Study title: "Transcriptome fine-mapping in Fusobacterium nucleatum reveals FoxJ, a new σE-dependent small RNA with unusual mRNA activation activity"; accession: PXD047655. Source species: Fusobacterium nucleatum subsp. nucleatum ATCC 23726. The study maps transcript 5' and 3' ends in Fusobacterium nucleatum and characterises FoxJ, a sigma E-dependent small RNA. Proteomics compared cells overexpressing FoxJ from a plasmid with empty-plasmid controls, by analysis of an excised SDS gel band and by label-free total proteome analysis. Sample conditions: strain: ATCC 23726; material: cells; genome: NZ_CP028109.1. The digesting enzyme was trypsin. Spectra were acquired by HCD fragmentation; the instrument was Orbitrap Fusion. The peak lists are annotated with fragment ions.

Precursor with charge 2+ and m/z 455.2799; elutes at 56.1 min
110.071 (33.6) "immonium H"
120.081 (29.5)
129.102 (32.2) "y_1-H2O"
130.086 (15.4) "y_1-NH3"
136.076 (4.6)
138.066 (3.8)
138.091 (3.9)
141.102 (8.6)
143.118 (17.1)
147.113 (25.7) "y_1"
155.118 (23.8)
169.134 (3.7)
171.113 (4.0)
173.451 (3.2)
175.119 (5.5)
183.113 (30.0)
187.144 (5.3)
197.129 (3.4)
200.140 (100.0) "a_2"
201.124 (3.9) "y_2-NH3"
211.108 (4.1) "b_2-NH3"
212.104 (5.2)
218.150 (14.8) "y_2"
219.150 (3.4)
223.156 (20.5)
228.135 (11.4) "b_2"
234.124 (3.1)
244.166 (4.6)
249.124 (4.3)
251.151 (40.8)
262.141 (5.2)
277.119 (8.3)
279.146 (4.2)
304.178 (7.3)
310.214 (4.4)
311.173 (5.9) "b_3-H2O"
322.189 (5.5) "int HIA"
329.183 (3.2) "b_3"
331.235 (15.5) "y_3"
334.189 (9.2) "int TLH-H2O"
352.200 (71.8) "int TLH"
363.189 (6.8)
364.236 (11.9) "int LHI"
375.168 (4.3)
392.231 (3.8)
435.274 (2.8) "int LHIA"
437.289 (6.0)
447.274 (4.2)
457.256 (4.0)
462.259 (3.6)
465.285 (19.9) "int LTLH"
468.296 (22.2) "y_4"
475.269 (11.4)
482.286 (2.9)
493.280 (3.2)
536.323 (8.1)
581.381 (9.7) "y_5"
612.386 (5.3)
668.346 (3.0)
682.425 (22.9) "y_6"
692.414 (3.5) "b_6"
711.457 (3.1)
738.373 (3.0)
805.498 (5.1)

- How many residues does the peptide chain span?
  8 residues.

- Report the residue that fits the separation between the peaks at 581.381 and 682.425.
  The spacing of 101.044 matches threonine (T), whose residue mass is 101.048.

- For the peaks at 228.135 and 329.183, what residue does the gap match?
  The residue mass of threonine (T) is 101.048, which matches the gap of 101.048.

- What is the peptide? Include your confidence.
  NLTLHIAK
Conf.: very strong, 99%
Other contenders: none found

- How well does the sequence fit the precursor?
  That is an error of +1.0 ppm, since the calculated m/z is 455.2795.